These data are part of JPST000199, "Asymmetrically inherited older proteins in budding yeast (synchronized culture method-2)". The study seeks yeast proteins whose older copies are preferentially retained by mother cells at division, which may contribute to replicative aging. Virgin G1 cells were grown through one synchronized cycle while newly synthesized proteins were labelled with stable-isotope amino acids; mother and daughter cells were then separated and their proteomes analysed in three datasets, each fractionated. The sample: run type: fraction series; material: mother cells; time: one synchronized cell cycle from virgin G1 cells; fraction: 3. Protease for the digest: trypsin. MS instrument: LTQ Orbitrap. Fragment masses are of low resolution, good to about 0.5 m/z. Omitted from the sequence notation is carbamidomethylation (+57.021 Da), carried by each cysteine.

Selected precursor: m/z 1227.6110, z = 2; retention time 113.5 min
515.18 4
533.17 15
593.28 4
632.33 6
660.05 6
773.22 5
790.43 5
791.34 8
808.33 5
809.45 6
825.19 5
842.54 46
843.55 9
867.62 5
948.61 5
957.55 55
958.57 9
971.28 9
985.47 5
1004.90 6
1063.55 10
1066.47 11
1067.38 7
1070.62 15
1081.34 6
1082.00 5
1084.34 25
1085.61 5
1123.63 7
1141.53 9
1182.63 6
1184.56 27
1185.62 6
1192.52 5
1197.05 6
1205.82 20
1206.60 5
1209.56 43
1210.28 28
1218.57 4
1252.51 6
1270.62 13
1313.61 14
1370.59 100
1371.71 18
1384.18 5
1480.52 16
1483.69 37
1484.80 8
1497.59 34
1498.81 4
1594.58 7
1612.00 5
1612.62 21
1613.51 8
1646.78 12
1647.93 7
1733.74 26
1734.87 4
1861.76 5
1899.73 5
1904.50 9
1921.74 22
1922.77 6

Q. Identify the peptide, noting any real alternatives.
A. {"CITAFQSYIGENIDPLVELSGK": 0.99}

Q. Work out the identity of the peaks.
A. 533.17: y(5), 632.33: y(6), 842.54: y(8), 957.55: y(9), 1070.62: y(10), 1184.56: y(11), 1313.61: y(12), 1370.59: y(13), 1483.69: y(14), 1646.78: y(15), 1733.74: y(16), 1861.76: y(17), 1004.90: y(18)++, 808.33: b(7), 971.28: b(8), 1084.34: b(9), 1141.53: b(10), 1270.62: b(11), 1497.59: b(13), 1612.62: b(14), 1921.74: b(17), 515.18: y(5)-H2O, 1082.00: y(20)-H2O++, 791.34: b(7)-NH3, 1066.47: b(9)-H2O, 1252.51: b(11)-H2O, 1480.52: b(13)-NH3, 1594.58: b(14)-H2O, 1218.57: p-H2O++, 843.55: y(8) isotope, 958.57: y(9) isotope, 1185.62: y(11) isotope, 1371.71: y(13) isotope, 1484.80: y(14) isotope, 1613.51: b(14) isotope, 1647.93: y(15) isotope, 1734.87: y(16) isotope, 1922.77: b(17) isotope

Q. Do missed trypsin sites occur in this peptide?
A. No site was missed.

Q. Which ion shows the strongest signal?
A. The signal at m/z 1370.59 is annotated y(13): the last 13 residues (GENIDPLVELSGK), charge 1+.

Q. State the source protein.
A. Adenylyl cyclase-associated protein (SRV2, P17555), residues 77 to 98.

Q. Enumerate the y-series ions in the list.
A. y5, y6, y8, y9, y10, y11, y12, y13, y14, y15, y16, y17 and y18.